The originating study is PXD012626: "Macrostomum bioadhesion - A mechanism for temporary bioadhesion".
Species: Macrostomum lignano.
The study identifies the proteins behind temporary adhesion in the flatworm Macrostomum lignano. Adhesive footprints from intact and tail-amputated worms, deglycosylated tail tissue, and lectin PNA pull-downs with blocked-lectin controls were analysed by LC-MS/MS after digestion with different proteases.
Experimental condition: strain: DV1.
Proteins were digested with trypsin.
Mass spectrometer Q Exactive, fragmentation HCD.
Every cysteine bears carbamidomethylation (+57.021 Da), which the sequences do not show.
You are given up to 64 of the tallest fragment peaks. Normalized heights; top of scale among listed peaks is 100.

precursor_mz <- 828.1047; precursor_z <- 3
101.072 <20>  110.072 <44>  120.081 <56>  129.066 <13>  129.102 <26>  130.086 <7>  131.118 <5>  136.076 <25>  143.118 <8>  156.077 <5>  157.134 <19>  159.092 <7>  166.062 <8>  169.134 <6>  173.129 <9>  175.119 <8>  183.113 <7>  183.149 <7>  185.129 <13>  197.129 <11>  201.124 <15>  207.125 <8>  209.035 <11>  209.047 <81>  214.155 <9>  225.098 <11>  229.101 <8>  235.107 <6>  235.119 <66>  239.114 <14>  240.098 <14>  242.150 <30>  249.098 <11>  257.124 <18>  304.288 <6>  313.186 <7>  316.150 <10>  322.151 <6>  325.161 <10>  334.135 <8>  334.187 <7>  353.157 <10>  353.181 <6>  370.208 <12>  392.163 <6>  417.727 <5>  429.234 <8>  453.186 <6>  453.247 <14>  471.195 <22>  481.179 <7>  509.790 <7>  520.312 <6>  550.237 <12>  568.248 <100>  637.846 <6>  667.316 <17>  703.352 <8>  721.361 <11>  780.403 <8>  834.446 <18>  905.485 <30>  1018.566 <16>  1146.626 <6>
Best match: SGAHPASLIALQQISDLLVPHSGGGG [0.90]
Modifications: none
Theoretical neutral mass: 2481.2976 Da
Mass error: -2.1 ppm
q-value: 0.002
Neutral mass: 2481.292 Da
Cleavage: one end was not made by the enzyme
Residues whose order the peaks leave open: S1-H4, P5-L8, I14-L17, S22-G26
Assigned peaks: y7 (568.25) | immonium H (110.07) | b10 (905.49) | y6 (471.20) | immonium Q (101.07) | b9 (834.45) | y8 (667.32) | b11 (1018.57) | b10²⁺ (453.25) | int. LQQ (370.21) | y7-H2O (550.24) | b8 (721.36) | int. ISD (316.15) | b4 (353.16) | a4 (325.16) | y9 (780.40) | y5 (334.14) | int. ISDL (429.23) | b8-H2O (703.35) | int. VPH (334.19) | int. ALQ (313.19) | b11²⁺ (509.79) | b13²⁺ (637.85) | b12 (1146.63) | y6-H2O (453.19) | int. PHS (322.15) | b9²⁺ (417.73)